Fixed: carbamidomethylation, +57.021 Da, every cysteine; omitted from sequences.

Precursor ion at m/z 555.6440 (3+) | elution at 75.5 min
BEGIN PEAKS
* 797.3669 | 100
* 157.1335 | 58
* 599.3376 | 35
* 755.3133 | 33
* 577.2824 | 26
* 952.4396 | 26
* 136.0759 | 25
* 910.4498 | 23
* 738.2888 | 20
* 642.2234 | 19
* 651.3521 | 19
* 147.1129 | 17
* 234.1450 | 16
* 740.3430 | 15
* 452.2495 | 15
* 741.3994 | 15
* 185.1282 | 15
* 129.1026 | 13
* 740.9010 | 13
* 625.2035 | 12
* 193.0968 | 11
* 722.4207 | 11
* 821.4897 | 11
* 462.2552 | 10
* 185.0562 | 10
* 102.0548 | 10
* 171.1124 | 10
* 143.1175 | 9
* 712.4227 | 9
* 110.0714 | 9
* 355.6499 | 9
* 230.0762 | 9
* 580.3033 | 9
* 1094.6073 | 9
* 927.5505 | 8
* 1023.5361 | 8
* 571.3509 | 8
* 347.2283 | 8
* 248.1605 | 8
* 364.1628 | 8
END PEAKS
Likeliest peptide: AIGLTDSSVVLYGNKK, 0.85
Modified residues: none | Precursor mass error: -2.6 ppm | Bond coverage: 5 of 15 | Precursor neutral mass: 1663.910 Da | Residues the ladder does not order: A1-I2, G3-D6, S7-V9, L11-K15
Peak assignments: 157.13 (a_2), 136.08 (Imm-Y), 147.11 (y_1), 741.40 (y_14 2+ isotope), 185.13 (b_2), 129.10 (y_1-H2O), 740.90 (y_14 2+), 722.42 (y_6), 821.49 (y_7), 1094.61 (y_10)

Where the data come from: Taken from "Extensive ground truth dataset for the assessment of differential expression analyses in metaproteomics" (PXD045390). The proteins underwent trypsin digestion. The measurements used Orbitrap Exploris 480 as the mass spectrometer and HCD for fragmentation.